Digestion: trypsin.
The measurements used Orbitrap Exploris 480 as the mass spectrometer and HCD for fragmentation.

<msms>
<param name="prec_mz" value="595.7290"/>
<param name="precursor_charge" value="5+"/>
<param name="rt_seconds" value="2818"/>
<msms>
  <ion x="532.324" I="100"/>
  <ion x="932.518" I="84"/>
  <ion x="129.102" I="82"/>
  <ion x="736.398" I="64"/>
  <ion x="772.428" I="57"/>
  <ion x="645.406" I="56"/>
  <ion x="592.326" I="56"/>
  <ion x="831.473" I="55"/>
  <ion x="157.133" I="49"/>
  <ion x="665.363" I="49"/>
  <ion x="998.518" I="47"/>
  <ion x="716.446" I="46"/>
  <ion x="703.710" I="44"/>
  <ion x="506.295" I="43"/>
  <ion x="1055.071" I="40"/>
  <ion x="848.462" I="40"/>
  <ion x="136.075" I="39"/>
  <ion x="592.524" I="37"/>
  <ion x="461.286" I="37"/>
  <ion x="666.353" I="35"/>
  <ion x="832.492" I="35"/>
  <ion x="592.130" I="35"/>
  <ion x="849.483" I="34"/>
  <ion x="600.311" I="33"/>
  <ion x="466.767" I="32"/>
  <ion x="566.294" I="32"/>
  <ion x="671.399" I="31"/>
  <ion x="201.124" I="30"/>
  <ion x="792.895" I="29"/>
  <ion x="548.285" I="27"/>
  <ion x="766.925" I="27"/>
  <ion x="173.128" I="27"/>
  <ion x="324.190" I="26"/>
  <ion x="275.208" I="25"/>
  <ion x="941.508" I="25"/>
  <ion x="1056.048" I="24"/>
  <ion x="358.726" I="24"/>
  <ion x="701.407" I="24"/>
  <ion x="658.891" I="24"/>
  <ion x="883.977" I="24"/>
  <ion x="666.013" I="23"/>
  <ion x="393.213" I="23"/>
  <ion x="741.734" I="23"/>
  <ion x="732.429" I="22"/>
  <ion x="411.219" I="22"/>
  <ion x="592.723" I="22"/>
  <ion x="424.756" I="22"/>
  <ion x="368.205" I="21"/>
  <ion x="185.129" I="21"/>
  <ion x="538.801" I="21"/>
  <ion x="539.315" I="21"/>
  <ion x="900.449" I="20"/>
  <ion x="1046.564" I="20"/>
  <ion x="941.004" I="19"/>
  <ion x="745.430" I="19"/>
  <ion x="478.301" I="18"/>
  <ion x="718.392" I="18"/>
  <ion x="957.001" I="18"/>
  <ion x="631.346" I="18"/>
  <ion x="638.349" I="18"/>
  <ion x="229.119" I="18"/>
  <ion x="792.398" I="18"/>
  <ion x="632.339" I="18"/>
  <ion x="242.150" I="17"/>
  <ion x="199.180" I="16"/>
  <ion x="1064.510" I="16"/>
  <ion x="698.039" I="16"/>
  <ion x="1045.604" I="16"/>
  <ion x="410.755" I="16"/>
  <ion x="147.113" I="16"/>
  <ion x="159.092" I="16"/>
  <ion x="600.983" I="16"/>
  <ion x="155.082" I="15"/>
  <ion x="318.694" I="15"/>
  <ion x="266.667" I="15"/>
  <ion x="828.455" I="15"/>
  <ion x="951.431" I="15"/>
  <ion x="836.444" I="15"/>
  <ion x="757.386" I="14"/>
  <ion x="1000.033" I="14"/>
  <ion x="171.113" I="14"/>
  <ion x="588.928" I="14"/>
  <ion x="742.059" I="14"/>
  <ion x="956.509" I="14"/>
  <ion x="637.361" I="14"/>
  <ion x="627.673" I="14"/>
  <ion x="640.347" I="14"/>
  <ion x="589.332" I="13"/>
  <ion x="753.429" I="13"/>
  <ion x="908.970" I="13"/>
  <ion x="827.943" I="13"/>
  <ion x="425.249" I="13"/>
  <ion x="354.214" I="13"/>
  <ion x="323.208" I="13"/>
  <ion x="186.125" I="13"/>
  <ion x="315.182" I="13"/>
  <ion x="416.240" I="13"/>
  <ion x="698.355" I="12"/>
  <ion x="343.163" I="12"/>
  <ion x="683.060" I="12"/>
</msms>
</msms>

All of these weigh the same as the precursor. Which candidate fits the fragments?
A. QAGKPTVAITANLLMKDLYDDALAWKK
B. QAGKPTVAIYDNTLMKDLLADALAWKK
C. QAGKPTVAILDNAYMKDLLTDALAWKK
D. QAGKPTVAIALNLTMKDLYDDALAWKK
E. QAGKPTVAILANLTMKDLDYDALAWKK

C, which is QAGKPTVAILDNAYMKDLLTDALAWKK.

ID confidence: firm, 99%
Fragment annotation:
129.10  y_1-H2O+
136.08  imm. Y
147.11  y_1+
157.13  int(AI-CO)
159.09  imm. W
171.11  int(VA)
173.13  int(TV-CO)
185.13  int(AI)
186.13  int(GK)
201.12  int(TV)
229.12  int(LD)
266.67  y_4++
275.21  y_2+
315.18  int(WK)
323.21  y_5++
343.16  int(LDN)
354.21  int(AGKP)
358.73  y_6++
368.21  b_8-H2O++
416.24  y_7++
424.76  b_9-H2O++
425.25  y_11+++
461.29  y_3+
466.77  y_8++
532.32  y_4+
538.80  b_11-H2O++
566.29  b_6-NH3+
592.13  parent-H2O^5
592.33  parent-NH3^5
592.52  parent-NH3^5 M+1
592.72  parent-NH3^5 M+2
627.67  y_16+++
631.35  b_13-H2O++
637.36  y_11++
640.35  b_13++
645.41  y_5+
665.36  b_7-NH3+
666.01  y_17+++
666.35  y_17+++ M+1
701.41  y_12++
703.71  y_18+++
716.45  y_6+
736.40  b_8-NH3+
753.43  b_8+
766.93  y_13++
831.47  y_7+
848.46  y_14++
849.48  b_9-NH3+
883.98  y_15++
900.45  b_17-NH3++
908.97  b_17++
932.52  y_8+
941.00  y_16++
941.51  y_16++ M+1
956.51  b_18-H2O++
957.00  b_18-NH3++
998.52  y_17++
1045.60  y_9+
1055.07  y_18++